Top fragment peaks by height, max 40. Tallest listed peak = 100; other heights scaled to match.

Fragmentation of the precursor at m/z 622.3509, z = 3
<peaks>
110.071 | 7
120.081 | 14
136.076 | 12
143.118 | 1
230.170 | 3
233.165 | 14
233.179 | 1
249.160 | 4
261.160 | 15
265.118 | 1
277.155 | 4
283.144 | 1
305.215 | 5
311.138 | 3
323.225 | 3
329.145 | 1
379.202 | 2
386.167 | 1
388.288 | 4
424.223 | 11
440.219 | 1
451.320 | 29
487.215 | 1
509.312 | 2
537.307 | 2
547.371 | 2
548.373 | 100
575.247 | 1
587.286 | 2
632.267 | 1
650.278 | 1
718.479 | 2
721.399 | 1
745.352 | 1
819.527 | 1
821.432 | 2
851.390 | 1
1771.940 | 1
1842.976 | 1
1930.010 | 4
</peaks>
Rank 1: LFYIYTSGTTGLPK[TMTpro]
Reliability: 99%
Elemental formula: C83[13C]7H138N16[15N]2O24
Precursor error: +0.1 ppm
Share of listed intensity explained: 83%
Bonds covered: 7 of 13
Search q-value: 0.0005
Residues whose order the peaks leave open: L1-F2, Y5-T9, G11-L12
Ion assignments: 451.320 [y1]; 548.373 [y2]; 718.479 [y4]; 819.527 [y5]; 261.160 [b2]; 424.223 [b3]; 537.307 [b4]; 233.165 [a2]; 509.312 [a4]; 249.160 [YI-CO internal]; 265.118 [YT internal]; 277.155 [YI internal]; 283.144 [FY-CO internal]; 311.138 [FY internal]; 440.219 [YIY internal]; 587.286 [FYIY internal]; 120.081 [Imm-F]; 136.076 [Imm-Y]; 305.215 [whole tag]

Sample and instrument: Origin (species): Rattus norvegicus. Sample details: material: hippocampus; time: young adult (8 weeks old at start); tmt mix: ethanol gavage and water gavage rats; fraction: 19. The protease here was trypsin. MS used: Q Exactive HF.